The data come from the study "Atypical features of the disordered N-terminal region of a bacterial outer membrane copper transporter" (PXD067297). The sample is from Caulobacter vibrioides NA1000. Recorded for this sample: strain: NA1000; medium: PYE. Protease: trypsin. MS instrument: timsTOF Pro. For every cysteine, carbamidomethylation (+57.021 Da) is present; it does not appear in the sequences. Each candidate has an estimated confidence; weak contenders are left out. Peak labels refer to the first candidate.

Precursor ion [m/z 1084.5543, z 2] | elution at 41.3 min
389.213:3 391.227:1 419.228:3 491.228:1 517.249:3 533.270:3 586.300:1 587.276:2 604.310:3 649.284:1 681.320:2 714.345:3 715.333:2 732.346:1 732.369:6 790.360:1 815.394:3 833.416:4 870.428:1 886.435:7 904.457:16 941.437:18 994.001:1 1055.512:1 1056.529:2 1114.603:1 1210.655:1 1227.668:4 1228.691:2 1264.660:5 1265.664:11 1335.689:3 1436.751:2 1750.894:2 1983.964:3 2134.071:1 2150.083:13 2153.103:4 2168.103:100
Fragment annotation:
mz,ion
389.213,y4
419.228,b4
533.270,b5
586.300,b6-H2O
587.276,b6-NH3
604.310,b6
681.320,y6
714.345,b7-H2O
715.333,b7-NH3
732.369,b7
815.394,b8-H2O
833.416,b8
886.435,b9-H2O
904.457,b9
941.437,y8
1114.603,b11
1210.655,b12-NH3
1227.668,b12
1264.660,y11
1335.689,y12
1436.751,y13
1983.964,y18
2168.103,precursor
Plausible peptides:
#1 LAAYNAQTAPLLPYYEGQGK [0.99]
Mods: none
Calculated monoisotopic mass: 2167.0950 Da
Cleavages seen: 11 of 19
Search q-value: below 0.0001
Protein match: Adenylate kinase (adk, B8H4F5)
Protein's organism: Caulobacter vibrioides
Precursor neutral mass: 2167.094 Da
Order taken from the database: L1-A2, A3-Y4, P10-L11, P13-Y14, Y15-E16, G17-K20